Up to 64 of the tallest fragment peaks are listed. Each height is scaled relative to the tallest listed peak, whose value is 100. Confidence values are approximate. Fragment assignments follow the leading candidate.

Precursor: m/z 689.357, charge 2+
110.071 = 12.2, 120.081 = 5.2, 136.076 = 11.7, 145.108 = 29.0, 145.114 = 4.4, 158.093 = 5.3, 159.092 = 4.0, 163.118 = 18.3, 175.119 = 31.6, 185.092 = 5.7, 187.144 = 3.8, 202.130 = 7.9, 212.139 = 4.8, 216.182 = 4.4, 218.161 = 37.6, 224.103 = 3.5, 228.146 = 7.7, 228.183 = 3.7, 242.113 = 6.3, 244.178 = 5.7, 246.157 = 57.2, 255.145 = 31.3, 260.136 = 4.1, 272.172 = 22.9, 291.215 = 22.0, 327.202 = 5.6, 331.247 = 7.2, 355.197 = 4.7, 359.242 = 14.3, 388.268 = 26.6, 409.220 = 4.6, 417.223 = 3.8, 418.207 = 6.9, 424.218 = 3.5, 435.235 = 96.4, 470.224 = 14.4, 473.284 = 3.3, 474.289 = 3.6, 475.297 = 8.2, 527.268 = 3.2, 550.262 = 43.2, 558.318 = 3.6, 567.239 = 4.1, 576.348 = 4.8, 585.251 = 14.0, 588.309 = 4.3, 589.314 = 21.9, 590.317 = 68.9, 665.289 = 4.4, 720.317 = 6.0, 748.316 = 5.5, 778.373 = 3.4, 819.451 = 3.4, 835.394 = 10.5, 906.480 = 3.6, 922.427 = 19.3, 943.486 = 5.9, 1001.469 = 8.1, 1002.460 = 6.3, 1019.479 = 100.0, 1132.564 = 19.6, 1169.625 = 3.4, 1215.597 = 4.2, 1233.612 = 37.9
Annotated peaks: Imm-Y at 136.076, intact tag at 145.108, y1-NH3 at 158.093, y1 at 175.119, int. PS at 185.092, a1 at 218.161, int. PSG-H2O at 224.103, int. PSG at 242.113, b1 at 246.157, y2-NH3 at 255.145, y2 at 272.172, a2 at 331.247, int. LPSG at 355.197, b2 at 359.242, y3-H2O at 417.223, y3 at 435.235, int. PSGLD at 470.224, y4 at 550.262, int. PSGLDD at 585.251, y5 at 665.289, y6 at 778.373, y7 at 835.394, y8 at 922.427, b8 at 943.486, y9-H2O at 1001.469, y9-NH3 at 1002.460, y9 at 1019.479, y10 at 1132.564
Possible peptides:
1. (+144.10)-TLPSGLDDYPR, 0.99
Molecular formula: C58[13C]3H96N15[15N]O20
Matched intensity: 64%
Neutral mass: 1376.699 Da
Order not fixed by the main ion series: none

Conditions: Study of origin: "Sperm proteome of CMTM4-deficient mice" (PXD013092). Sample origin: Mus musculus. The digesting enzyme was trypsin. The instrument was Q Exactive.